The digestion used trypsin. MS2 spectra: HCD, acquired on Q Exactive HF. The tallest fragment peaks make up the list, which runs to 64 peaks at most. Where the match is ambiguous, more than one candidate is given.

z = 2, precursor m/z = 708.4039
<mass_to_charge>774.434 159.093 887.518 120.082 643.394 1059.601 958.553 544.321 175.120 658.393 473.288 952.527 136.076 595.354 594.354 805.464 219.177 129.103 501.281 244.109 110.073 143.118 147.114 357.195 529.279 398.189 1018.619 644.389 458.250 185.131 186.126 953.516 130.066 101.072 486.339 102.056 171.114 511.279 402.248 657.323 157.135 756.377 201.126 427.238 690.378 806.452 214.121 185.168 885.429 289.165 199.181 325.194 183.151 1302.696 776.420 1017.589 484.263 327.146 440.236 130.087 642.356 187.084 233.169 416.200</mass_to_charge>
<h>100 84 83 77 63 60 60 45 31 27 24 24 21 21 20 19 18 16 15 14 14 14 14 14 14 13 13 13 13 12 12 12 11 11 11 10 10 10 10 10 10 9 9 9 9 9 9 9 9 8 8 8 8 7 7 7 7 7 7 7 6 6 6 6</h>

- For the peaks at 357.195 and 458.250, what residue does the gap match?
  gap=101.055; residue=threonine (T); residue mass=101.048

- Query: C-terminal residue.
  Arginine, R.

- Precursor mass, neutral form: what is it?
  The m/z less the proton mass (1.00728), all multiplied by 2, is 1414.793 Da.

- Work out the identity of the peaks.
  a2 (143.118) | AL-CO internal (157.135) | immonium W (159.093) | b2 (171.114) | y1 (175.120) | AL internal (185.131) | GW internal (244.109) | y2 (289.165) | b3 (357.195) | y3 (402.248) | b4-H2O (440.236) | b4 (458.250) | y4 (473.288) | a5 (501.281) | b5-H2O (511.279) | b5 (529.279) | y5 (544.321) | b6 (642.356) | y6 (643.394) | y7 (774.434) | y8 (887.518) | y9 (958.553) | y10 (1059.601) | y12 (1302.696)

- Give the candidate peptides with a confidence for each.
  LGWTALMVAAINR, 0.99

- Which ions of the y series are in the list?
  y1, y2, y3, y4, y5, y6, y7, y8, y9, y10 and y12.

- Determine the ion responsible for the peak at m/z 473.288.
  The annotation at m/z 473.288 is y4, which stands for the last 4 residues (AINR), charge 1+.

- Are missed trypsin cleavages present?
  Count: 0.

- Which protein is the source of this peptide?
  Mitochondrial disaggregase (CLPB, Q9H078), residues 166 to 178.